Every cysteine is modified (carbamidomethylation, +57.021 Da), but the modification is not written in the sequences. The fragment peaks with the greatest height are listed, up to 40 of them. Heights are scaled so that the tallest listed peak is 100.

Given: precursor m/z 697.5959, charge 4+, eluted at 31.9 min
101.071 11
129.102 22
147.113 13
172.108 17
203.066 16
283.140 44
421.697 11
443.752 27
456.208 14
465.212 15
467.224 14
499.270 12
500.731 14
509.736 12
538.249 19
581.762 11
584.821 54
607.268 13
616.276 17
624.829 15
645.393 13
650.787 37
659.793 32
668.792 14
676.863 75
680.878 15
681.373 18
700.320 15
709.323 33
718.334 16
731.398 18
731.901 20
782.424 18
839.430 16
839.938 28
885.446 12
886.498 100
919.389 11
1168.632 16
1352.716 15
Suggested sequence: GSHVHSGPTSAGSSSVPSPGQPGSPSVSKK
ID confidence: 90%
Modifications: none | Molecular formula: C116H187N37O43 | Calculated mass: 2786.3583 Da | Explained intensity: 70% | Protein: Protein piccolo (PCLO, Q9Y6V0) | Protein positions: 4647-4676 | Species: Homo sapiens | Neutral mass: 2786.354 Da
Interpreted peaks:
m/z 886.498: y9
m/z 676.863: y14^2
m/z 584.821: y12^2
m/z 283.140: int. PGQ
m/z 709.323: b16-H2O^2
m/z 659.793: b15-H2O^2
m/z 443.752: y9^2
m/z 129.102: y1-H2O
m/z 538.249: b12^2
m/z 616.276: b14-H2O^2
m/z 1168.632: y12
m/z 718.334: b16^2
m/z 1352.716: y14
m/z 465.212: b10-H2O^2
m/z 668.792: b15^2
m/z 500.731: b11-H2O^2
m/z 467.224: int. PSPGQ
m/z 147.113: y1
m/z 645.393: y6
m/z 509.736: b11^2
m/z 885.446: y19^2
m/z 499.270: y10-NH3^2
m/z 421.697: b9-H2O^2
m/z 581.762: b13^2
m/z 101.071: imm Q

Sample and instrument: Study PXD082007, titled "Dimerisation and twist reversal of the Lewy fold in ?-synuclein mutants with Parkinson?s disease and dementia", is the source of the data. The sample originates from Homo sapiens. Experimental condition: material: brain; extract: sarkosyl-insoluble fraction; clinical group: Parkinson's disease; method: label-free LC-MS/MS, Q Exactive Plus. Enzyme: trypsin. Fragment ions were generated by HCD.